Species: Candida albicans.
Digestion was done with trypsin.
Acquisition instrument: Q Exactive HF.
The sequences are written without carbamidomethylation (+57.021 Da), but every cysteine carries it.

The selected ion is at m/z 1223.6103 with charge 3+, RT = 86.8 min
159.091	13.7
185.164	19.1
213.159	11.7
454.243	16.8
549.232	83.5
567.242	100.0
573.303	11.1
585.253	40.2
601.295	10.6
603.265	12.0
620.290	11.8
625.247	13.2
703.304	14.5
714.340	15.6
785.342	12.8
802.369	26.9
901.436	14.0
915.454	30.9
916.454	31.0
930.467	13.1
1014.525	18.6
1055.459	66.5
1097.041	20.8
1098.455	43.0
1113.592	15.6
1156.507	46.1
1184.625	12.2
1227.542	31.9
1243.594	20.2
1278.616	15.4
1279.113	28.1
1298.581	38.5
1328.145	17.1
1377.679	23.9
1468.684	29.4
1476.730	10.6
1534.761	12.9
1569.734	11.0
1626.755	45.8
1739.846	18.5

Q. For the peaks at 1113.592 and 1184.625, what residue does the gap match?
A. The interval measures 71.033 and matches alanine (A), residue mass 71.037.

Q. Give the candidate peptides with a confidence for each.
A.
1. IVSDWSNIVVAYEPVWAIGTGLAATPEDAEETHK, 0.99

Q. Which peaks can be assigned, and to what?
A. y9+ 1055.46 | y10+ 1156.51 | y16+ 1626.76 | y12+ 1298.58 | y11+ 1227.54 | b8+ 13C 916.45 | b8+ 915.45 | y14+ 1468.68 | y24++ 13C 1279.11 | b7+ 802.37 | y26++ 1377.68 | y21++ 1097.04 | a2+ 185.16 | b9+ 1014.53 | y17+ 1739.85 | y25++ 1328.15 | internal PVWA 454.24 | b10+ 1113.59 | y6+ 714.34 | y24++ 1278.62 | imm(W) 159.09 | y29++ 1534.76 | b7-NH3+ 785.34 | b11+ 1184.63 | b2+ 213.16 | a5+ 573.30 | y15+ 1569.73 | b5+ 601.30 | b13+ 1476.73

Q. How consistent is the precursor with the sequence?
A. The mass error is +1.2 ppm, as the calculated m/z is 1223.6088.

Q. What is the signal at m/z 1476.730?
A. Assignment for m/z 1476.730: b13+, i.e. the first 13 residues (IVSDWSNIVVAYE), charge 1+.